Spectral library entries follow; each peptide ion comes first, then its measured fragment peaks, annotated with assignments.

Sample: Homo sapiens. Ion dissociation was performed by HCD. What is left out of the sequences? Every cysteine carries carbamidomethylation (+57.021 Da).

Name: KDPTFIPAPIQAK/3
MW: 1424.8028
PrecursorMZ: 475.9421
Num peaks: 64
120.081 24 Imm-F
127.087 12
129.103 14 y1-18
130.087 6 y1-17
141.103 33 int PA-28
147.113 9 y1
159.092 3
169.098 24 int PA
171.113 3 int PT-28
175.090 6
175.119 3
181.097 16 int PT-18
182.093 4
183.150 14 int IP-28
199.108 7 int PT
200.103 4 int QA
209.093 5
211.145 11 int IP
216.099 24
218.151 6 y2
226.120 4 b2-18
227.103 5 b2-17
233.166 5
242.150 3 int IQ
244.130 40 b2
266.150 3 int PAP
278.677 14 y5^2
296.125 6
319.199 5
328.166 18 int PTF-18
328.199 14 y3-18
329.182 25 y3-17
339.203 30 int PIQ
346.176 14 int PTF
346.210 14 y3
351.239 3
357.214 10
362.722 13 y7^2
379.235 4 int IPAP
391.198 55
410.241 16 int APIQ
424.218 3 b4-18
428.253 4
431.269 6
442.229 6 b4
443.190 4
459.293 6 y4
461.204 3 int DPTF
469.277 3
484.219 4
492.248 5
502.232 3
504.284 4
507.294 4 int PAPIQ
538.335 3
556.347 100 y5
571.287 9 b5-18
578.332 6 int PAPIQA
589.299 64 b5
627.384 15 y6
684.365 3
702.383 17 b6
724.437 57 y7
747.408 7
Probability correct: 99%

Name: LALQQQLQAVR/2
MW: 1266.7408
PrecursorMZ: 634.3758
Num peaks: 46
111.269 7
111.277 5
129.102 7
130.087 5
131.118 6
136.076 11
153.066 7
153.148 4
157.133 13 a2
171.077 34
173.417 6
175.119 38 y1
185.128 35 b2
197.129 5
199.107 7
213.993 11
219.080 24
233.098 6
242.150 33 int LQ
255.019 12
259.180 6
274.187 9 y2
282.883 5
284.009 26
298.140 8
298.212 6 b3
313.023 72
329.083 6
329.832 8
345.224 29 y3
353.181 8
368.158 15
397.758 8
412.739 10
473.284 28 y4
476.772 12
537.167 8
586.365 29 y5
681.403 9
714.424 46 y6
825.464 11 y7-17
842.329 11
842.481 100 y7
953.508 16 y8-17
970.544 28 y8
1201.443 9
Probability correct: 99%

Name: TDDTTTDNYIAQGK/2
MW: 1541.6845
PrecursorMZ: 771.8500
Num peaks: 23
113.944 7
127.150 6
129.103 13 y1-18
130.087 10 y1-17
145.621 8
171.077 27
185.092 17
186.125 14 y2-18
189.088 14 a2
204.135 65 y2
217.083 45 b2
314.101 16 b3-18
315.167 12 y3-17
332.111 17 b3
332.194 24 y3
352.702 12
403.231 100 y4
433.155 16 b4
516.314 20 y5
793.428 19 y7
908.449 22 y8
1009.497 58 y9
1110.550 45 y10
Probability correct: 99%

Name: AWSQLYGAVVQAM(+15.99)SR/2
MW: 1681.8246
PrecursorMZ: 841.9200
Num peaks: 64
143.083 8
175.072 7
175.120 8 y1
210.081 5
214.156 3 int QL-28
216.099 6 int SQ
242.152 6 int QL
262.153 5 y2
313.116 14
329.184 5 int SQL
331.127 14
384.153 6
402.165 6
409.186 8 y3
416.221 6
426.205 3
427.189 5
428.180 3
431.238 3
444.210 10
444.262 5
455.193 9
470.229 3
473.201 9
480.225 16 y4
487.254 3
497.241 5
515.251 8
523.260 3
541.268 7
544.287 6 y5-64
545.306 8
558.290 11
568.278 8
586.290 13 b5
607.277 3
608.285 26 y5
643.358 16 y6-64
656.344 77
660.845 6 y12-18^2
663.862 3
678.317 6
692.376 12
704.331 7
707.354 40 y6
731.340 3
742.422 11 y7-64
749.350 7
806.423 26 y7
813.462 8 y8-64
860.457 8
870.484 60 y9-64
877.457 19 y8
917.476 10
934.485 100 y9
1033.550 55 y10-64
1097.549 95 y10
1133.584 12
1145.591 11
1146.625 24 y11-64
1148.624 3
1210.629 29 y11
1274.691 5 y12-64
1338.693 7 y12
Probability correct: 90%

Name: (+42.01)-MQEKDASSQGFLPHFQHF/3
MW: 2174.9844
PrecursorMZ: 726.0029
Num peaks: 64
101.071 28 Imm-Q
104.053 6 Imm-M
110.071 34 Imm-H
120.081 84 Imm-F
129.102 20
146.063 16 a1
166.086 12 y1
174.058 18 b1
186.087 5 int QG
187.069 4 int DA
233.162 5
235.119 20 int PH
239.114 9
240.134 8
258.107 11 int QE
263.139 38
285.134 6 y2-18
302.117 22 b2
303.146 29 y2
358.168 8 y5^2
382.189 6 int PHF
399.228 5
406.695 35 y6^2
413.191 13 y3-18
414.177 8 y3-17
431.165 7 b3
431.198 9 y3
441.187 5
499.750 7
510.247 16 int PHFQ
552.739 15 b10^2
553.228 4
578.273 18 y4
647.305 14 int PHFQH
648.316 5
665.318 5
674.282 13 b5
715.330 18 y5
745.318 16 b6
799.881 4
812.384 100 y6
827.426 4
832.360 5 b7
845.946 5
873.428 9 y15^2
883.359 5
883.905 5
888.506 8
888.998 9
901.390 5
902.498 12
925.466 16 y7
926.486 6
931.414 6
937.935 7 y16^2
1061.420 4
1072.522 5 y8
1087.455 7
1104.466 20 b10
1129.559 20 y9
1233.536 5 b11-18
1251.517 5 b11
1364.635 5 b12
1697.662 5
Probability correct: 99%